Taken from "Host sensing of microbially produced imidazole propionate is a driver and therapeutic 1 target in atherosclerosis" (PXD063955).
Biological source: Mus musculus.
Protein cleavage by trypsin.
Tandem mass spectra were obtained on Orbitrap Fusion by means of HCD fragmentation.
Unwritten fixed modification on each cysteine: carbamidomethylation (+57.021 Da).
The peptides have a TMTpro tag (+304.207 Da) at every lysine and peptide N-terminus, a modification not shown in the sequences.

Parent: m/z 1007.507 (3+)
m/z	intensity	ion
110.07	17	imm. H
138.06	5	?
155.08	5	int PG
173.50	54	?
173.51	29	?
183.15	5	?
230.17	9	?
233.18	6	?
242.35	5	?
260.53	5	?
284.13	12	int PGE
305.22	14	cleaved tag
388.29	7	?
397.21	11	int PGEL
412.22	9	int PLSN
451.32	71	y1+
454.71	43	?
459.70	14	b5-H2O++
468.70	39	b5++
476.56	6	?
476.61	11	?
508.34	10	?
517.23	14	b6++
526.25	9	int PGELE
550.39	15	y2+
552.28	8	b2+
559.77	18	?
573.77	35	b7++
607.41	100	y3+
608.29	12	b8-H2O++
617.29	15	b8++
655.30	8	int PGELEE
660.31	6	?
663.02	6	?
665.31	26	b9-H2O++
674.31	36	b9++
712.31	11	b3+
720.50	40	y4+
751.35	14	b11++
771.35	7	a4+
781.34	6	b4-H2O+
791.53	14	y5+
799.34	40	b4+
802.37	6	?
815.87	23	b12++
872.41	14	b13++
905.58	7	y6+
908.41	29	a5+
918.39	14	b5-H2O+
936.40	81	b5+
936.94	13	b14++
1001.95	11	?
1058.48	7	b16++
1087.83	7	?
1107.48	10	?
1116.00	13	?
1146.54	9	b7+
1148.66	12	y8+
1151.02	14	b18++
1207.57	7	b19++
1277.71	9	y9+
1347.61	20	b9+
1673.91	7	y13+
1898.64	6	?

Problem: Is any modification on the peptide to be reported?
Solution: The answer is no.

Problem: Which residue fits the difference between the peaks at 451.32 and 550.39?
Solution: The residue mass of valine (V) is 99.07, which matches the gap of 99.07.

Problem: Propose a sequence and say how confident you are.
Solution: SCCSHPLSNPGELEENNAIGVK (prob. 99%)

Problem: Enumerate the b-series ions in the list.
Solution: b2, b3, b4, b5, b6, b7, b8, b9, b11, b12, b13, b14, b16, b18 and b19.

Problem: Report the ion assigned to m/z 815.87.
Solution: That's b12++ at m/z 815.87, in other words the first 12 residues (SCCSHPLSNPGE), charge 2+.

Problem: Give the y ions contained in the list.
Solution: y1, y2, y3, y4, y5, y6, y8, y9 and y13.